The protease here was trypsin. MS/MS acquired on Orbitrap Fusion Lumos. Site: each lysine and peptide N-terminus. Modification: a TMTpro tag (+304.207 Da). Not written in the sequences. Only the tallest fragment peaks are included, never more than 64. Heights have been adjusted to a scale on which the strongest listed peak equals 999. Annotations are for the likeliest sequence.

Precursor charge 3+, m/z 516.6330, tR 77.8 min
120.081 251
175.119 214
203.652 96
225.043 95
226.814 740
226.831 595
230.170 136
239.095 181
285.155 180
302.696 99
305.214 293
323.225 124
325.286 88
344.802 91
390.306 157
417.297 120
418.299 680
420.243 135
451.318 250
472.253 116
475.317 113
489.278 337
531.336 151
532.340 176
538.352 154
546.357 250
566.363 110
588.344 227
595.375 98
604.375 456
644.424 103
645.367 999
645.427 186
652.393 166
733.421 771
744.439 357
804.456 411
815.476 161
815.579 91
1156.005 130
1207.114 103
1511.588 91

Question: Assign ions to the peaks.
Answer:
  175.119 y1
  489.278 y4
  588.344 y5
  645.367 y6
  744.439 y7
  815.476 y8
  418.299 b1
  604.375 b2
  733.421 b3
  804.456 b4
  472.253 y4-NH3
  390.306 a1
  285.155 int. GVQ
  305.214 tag ion

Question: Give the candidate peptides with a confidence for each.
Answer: LWEAVGVQVSR (99%)

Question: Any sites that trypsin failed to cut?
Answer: No, none.

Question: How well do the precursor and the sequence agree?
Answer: Error in ppm: -1.3 (calculated m/z 516.6337).